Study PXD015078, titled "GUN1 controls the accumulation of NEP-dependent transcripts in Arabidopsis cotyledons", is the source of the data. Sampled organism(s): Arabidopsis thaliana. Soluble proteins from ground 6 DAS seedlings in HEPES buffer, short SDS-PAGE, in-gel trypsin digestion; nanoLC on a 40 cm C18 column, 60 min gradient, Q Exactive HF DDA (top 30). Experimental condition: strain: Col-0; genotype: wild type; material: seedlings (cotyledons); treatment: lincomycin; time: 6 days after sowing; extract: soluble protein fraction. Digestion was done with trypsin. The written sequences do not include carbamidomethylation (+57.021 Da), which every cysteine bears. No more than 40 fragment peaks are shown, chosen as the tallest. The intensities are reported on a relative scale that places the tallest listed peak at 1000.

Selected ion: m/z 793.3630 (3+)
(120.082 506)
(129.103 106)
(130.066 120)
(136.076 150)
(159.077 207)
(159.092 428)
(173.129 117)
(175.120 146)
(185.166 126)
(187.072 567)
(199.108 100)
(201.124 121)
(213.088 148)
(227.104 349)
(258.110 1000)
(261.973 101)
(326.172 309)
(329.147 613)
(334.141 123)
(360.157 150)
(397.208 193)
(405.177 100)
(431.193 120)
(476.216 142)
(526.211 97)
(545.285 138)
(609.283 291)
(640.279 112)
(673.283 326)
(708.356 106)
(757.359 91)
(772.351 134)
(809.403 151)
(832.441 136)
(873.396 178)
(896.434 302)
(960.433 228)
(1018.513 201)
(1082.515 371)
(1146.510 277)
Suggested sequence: DAAAFPEVACTVWSTVFM[Oxidation]M[Oxidation]GR
ID confidence: 0.99
Mods: oxidation on M18 and oxidation on M19 | Elemental formula: C104H156N26O32S3 | Calculated mass: 2377.0541 Da | Mass error: +5.5 ppm | Intensity explained: 79% | Cleavages seen: 11 of 20 | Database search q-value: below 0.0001
What each peak is: y1 = 175.120, y4 = 526.211, y5 = 673.283, y6 = 772.351, y7 = 873.396, y8 = 960.433, y9 = 1146.510, b2 = 187.072, b3 = 258.110, b4 = 329.147, b5 = 476.216, y5-CH4SO = 609.283, y6-CH4SO = 708.356, y7-CH4SO = 809.403, y8-CH4SO = 896.434, y9-CH4SO = 1082.515, a2 = 159.077, internal TV-CO = 173.129, internal PE-CO = 199.108, internal TV = 201.124, internal PE = 227.104, internal PEV = 326.172, internal PEVA = 397.208, Imm-F = 120.082, Imm-W = 159.092